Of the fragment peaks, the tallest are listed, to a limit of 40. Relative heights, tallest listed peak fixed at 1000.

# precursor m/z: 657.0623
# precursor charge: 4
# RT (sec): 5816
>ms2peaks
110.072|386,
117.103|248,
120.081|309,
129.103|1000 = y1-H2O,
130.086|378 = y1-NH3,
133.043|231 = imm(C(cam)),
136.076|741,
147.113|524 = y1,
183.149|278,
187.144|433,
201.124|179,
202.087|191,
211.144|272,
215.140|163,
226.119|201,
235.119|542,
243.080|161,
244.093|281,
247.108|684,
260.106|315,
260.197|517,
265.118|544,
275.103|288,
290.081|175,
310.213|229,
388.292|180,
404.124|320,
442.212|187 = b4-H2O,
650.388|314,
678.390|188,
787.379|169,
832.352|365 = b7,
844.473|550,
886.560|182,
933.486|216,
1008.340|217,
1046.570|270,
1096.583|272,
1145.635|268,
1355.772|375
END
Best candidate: LC[Carbamidomethyl]SVEQDLAMGSDAEGEKIKDAMK, probability 60%; other, probability 40%
Another precursor seems to contribute: VC[Carbamidomethyl]ENIPIVLC[Carbamidomethyl]GNKVDIK, 3+, precursor 657.69. Ions: 260.11 = b2, 260.20 = y2, 933.49 = y8, 1046.57 = y9, 1145.64 = y10, 1355.77 = y12

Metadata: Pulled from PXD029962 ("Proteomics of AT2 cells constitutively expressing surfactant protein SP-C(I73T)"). The sample was prepared from Mus musculus. enzyme=trypsin. How were the spectra acquired? On Q Exactive HF, using HCD.